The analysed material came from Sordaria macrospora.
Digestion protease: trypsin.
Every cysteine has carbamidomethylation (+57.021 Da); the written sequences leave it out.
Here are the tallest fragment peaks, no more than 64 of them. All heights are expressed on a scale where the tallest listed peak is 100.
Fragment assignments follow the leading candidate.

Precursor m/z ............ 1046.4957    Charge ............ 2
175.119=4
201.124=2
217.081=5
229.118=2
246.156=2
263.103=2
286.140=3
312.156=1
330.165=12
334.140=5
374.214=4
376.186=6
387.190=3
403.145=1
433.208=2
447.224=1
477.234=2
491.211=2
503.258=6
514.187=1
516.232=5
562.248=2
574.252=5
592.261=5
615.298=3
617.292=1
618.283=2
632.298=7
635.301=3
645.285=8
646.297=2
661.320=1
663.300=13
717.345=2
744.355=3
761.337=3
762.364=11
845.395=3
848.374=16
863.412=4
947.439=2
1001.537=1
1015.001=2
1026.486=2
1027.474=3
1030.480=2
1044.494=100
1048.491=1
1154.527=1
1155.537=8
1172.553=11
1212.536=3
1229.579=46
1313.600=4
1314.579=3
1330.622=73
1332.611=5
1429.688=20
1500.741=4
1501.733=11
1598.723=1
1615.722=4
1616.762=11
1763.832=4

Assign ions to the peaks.
- 175.119: y(1)
- 201.124: internal VT
- 217.081: b(2)
- 229.118: internal DL
- 246.156: y(2)
- 263.103: internal FD
- 286.140: internal DAV
- 312.156: b(3)-H2O
- 330.165: b(3)
- 334.140: internal FDA
- 374.214: y(3)
- 376.186: internal DLF
- 387.190: internal DAVT
- 433.208: internal FDAV
- 447.224: internal LFDA
- 477.234: b(4)
- 491.211: internal DLFD
- 503.258: y(4)
- 574.252: b(5)-H2O
- 592.261: b(5)
- 615.298: y(11) 2+
- 632.298: y(5)
- 635.301: a(6)
- 645.285: b(6)-H2O
- 663.300: b(6)
- 744.355: b(7)-H2O
- 761.337: y(6)
- 762.364: b(7)
- 845.395: b(8)-H2O
- 848.374: y(7)
- 863.412: b(8)
- 947.439: y(8)
- 1026.486: y(9)-H2O
- 1027.474: y(9)-NH3
- 1030.480: b(10)-H2O
- 1044.494: y(9)
- 1048.491: b(10)
- 1155.537: y(10)-NH3
- 1172.553: y(10)
- 1212.536: y(11)-NH3
- 1229.579: y(11)
- 1313.600: y(12)-NH3
- 1330.622: y(12)
- 1429.688: y(13)
- 1500.741: y(14)
- 1598.723: y(15)-NH3

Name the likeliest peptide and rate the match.
TDLFDAVTGQPVSEEEQAR
Match confidence: 0.99
Runners-up: -

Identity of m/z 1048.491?
At m/z 1048.491: b(10), corresponding to the first 10 residues (TDLFDAVTGQ), charge 1+.

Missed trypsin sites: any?
It has none.